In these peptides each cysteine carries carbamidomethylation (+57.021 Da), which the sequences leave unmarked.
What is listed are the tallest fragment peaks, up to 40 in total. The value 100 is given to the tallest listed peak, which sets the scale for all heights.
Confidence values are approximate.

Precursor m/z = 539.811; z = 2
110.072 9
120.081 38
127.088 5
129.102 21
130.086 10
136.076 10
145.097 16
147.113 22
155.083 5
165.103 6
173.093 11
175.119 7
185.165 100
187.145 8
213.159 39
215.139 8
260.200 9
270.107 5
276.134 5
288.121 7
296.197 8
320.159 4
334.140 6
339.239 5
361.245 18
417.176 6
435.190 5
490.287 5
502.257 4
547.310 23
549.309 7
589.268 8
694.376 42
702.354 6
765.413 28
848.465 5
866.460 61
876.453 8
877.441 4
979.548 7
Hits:
  VLTAFGETIK, 99%
PTMs: none | Elemental formula: C50H83N11O15 | Share of listed intensity explained: 85% | Bonds covered: 9 of 9 | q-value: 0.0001 | Neutral mass: 1077.607 Da
Ion assignments: 185.165 = a2 | 866.460 = y8 | 694.376 = y6 | 213.159 = b2 | 120.081 = imm F | 765.413 = y7 | 547.310 = y5 | 147.113 = y1 | 129.102 = y1-H2O | 361.245 = y3 | 145.097 = internal TA-CO | 173.093 = internal TA | 130.086 = y1-NH3 | 260.200 = y2 | 215.139 = internal LT | 187.145 = internal LT-CO | 296.197 = b3-H2O | 288.121 = internal GET | 979.548 = y9 | 334.140 = internal FGE | 270.107 = internal GET-H2O | 435.190 = internal FGET | 155.083 = internal TA-H2O | 490.287 = y4 | 276.134 = internal AFG | 320.159 = internal TAF

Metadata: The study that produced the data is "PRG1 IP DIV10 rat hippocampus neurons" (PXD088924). Derived from Rattus norvegicus. Recorded for this sample: material: primary hippocampal neurons, immunoprecipitate; time: 10 days in vitro. The digest was prepared with trypsin. The experiment used Q Exactive HF-X as its mass spectrometer. Fragments with a clear isotope pattern were recalculated as singly charged ions.